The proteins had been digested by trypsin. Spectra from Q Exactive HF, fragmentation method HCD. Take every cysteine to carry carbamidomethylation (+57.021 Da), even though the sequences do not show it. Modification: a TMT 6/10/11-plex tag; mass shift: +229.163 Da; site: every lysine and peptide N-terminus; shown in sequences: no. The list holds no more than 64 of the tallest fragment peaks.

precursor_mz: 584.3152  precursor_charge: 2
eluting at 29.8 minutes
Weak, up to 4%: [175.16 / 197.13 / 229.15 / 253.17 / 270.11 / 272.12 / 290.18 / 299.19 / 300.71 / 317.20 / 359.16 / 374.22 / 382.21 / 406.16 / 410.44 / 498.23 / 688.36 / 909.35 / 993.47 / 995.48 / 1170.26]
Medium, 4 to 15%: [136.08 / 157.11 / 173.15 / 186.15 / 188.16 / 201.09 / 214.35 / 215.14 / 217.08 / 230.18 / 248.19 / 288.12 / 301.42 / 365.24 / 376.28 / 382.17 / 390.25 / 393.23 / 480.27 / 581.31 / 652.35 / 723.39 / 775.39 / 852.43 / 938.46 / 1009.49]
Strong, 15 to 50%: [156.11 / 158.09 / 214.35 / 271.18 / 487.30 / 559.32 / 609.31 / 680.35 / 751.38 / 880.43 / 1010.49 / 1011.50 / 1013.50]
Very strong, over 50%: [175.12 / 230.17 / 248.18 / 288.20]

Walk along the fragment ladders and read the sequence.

Precursor at m/z 584.3152 and 2+, hence neutral mass 1166.616 Da.

Series: y; read from: C-terminus; start: water plus a proton (19.018):
y1 175.12: +156.10 = R
y2 288.20: +113.08 = L/I
y? 559.32: +271.12 = perhaps D + R (order unknown)
y? 688.36: +129.04 = E
y? 775.39: +87.03 = S
Intact peptide (MH+) less the final y ion: 392.23 = Y with the terminal +229.16

In the b series, reading runs from the N-terminus and begins at a proton (1.007):
b1 393.23: +392.22 = Y with the terminal +229.16
b2 480.27: +87.04 = S
b3 609.31: +129.04 = E
b4 680.35: +71.04 = A
b5 751.38: +71.03 = A
b6 880.43: +129.05 = E
From the final b ion to the whole peptide (MH+ minus water): 269.18 = perhaps L/I + R (order unknown)

The sequence assigned to this spectrum is YSEAAELR, and its computed mass is 1166.613 Da. Note that the steps do not separate L from I.

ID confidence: 0.99
Peak annotations: {"136.08": "Imm-Y", "157.11": "y1-H2O", "158.09": "y1-NH3", "175.12": "y1", "201.09": "EA internal", "217.08": "SE internal", "230.17": "intact tag", "270.11": "SEA-H2O internal", "271.18": "y2-NH3", "272.12": "EAA internal", "288.12": "SEA internal", "288.20": "y2", "359.16": "SEAA internal", "365.24": "a1", "393.23": "b1", "480.27": "b2", "559.32": "y5", "581.31": "a3", "609.31": "b3", "652.35": "a4", "680.35": "b4", "688.36": "y6", "723.39": "a5", "751.38": "b5", "775.39": "y7", "852.43": "a6", "880.43": "b6"}